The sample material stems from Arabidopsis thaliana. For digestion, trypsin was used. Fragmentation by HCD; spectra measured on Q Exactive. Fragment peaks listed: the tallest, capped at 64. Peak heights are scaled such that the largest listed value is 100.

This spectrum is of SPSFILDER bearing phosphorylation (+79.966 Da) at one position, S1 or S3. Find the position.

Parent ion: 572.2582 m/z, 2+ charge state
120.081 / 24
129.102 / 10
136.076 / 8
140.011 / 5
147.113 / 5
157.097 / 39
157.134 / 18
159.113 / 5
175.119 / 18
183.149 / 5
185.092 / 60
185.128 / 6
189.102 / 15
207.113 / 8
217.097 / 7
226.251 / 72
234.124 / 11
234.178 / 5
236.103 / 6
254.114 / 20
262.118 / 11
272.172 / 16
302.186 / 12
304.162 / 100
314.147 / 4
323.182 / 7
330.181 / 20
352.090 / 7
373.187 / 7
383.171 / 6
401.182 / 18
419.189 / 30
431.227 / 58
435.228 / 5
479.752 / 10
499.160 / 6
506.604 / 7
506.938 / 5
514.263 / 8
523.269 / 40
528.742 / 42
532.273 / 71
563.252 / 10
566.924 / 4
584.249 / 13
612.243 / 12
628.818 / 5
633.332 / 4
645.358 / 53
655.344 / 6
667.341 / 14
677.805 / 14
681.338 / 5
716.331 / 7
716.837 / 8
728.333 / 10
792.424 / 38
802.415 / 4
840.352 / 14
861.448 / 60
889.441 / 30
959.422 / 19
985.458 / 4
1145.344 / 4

The answer is S3, corresponding to SPS[Phospho]FILDER. Judged by b2 at 185.092, y8++ at 528.742 and y7 at 959.422, the fit is to S3 and not to S1.

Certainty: 99%
Peak identities: 120.081 (immonium F), 157.097 (a2), 175.119 (y1), 185.092 (b2), 254.114 (b3-H3PO4), 304.162 (y2), 323.182 (y5++), 352.090 (b3), 401.182 (b4-H3PO4), 419.189 (y3), 431.227 (y7-H3PO4++), 479.752 (y8-H3PO4++), 499.160 (b4), 514.263 (b5-H3PO4), 523.269 (p-H3PO4++), 528.742 (y8++), 532.273 (y4), 563.252 (p-H2O++), 584.249 (a5), 612.243 (b5), 645.358 (y5), 792.424 (y6), 840.352 (b7), 861.448 (y7-H3PO4), 959.422 (y7)